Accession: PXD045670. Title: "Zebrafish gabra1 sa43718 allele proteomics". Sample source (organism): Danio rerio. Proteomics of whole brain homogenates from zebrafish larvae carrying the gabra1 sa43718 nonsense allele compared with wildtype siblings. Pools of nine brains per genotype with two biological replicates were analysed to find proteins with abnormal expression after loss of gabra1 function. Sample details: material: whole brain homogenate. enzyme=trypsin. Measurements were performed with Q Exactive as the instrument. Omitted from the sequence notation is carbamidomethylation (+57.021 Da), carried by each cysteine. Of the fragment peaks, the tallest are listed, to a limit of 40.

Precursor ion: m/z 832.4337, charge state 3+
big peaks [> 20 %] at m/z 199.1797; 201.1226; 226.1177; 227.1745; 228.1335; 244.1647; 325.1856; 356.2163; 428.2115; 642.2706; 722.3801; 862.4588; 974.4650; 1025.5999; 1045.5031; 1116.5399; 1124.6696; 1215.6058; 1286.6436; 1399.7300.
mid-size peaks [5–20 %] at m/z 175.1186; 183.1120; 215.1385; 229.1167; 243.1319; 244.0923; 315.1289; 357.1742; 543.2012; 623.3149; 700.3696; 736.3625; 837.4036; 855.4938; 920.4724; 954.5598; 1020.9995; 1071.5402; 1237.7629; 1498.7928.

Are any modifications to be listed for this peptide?
No modifications to list.

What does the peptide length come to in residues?
Number of residues: 23.

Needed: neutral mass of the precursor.
Applying (m/z − 1.00728) × 3 yields 2494.279 Da.

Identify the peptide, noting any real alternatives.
{"LLEVSDDPQVIAVAAHDVGEYVR": "very high"}

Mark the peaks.
| m/z | ion |
|---|---|
| 175.1186 | y1 |
| 199.1797 | a2 |
| 201.1226 | internal EV-CO |
| 215.1385 | internal LE-CO |
| 226.1177 | internal PQ |
| 227.1745 | b2 |
| 228.1335 | internal QV |
| 229.1167 | internal EV |
| 243.1319 | internal LE |
| 325.1856 | internal PQV |
| 356.2163 | b3 |
| 623.3149 | y5 |
| 700.3696 | y13++ |
| 722.3801 | y6 |
| 837.4036 | y7 |
| 862.4588 | y16++ |
| 974.4650 | y8 |
| 1020.9995 | y19++ |
| 1045.5031 | y9 |
| 1116.5399 | y10 |
| 1215.6058 | y11 |
| 1286.6436 | y12 |
| 1399.7300 | y13 |
| 1498.7928 | y14 |

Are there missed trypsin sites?
Missed sites: 0.

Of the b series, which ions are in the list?
b2 and b3.